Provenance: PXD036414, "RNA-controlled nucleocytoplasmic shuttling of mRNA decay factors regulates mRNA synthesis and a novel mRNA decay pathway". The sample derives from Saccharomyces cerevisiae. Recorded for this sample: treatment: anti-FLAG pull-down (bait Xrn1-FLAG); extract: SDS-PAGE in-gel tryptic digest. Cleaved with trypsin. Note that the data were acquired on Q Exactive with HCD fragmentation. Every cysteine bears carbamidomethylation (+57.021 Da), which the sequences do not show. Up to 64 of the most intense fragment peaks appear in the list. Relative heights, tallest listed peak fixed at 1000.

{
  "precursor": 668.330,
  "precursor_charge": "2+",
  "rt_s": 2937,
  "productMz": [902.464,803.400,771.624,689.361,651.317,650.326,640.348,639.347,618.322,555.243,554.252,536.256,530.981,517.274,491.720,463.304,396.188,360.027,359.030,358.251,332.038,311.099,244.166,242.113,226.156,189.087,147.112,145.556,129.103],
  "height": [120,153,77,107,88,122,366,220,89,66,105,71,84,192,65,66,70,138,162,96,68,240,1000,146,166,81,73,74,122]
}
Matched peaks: 517.274 [y5], 618.322 [y6], 689.361 [y7], 803.400 [y8], 902.464 [y9], 189.087 [b2], 242.113 [b3-H2O]
Possible identities:
1. STASSVNATPSSAR	probable
Cleavages seen: 6 of 13 | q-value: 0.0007 | Residues whose order the peaks leave open: S1-T2, A3-S5, P10-R14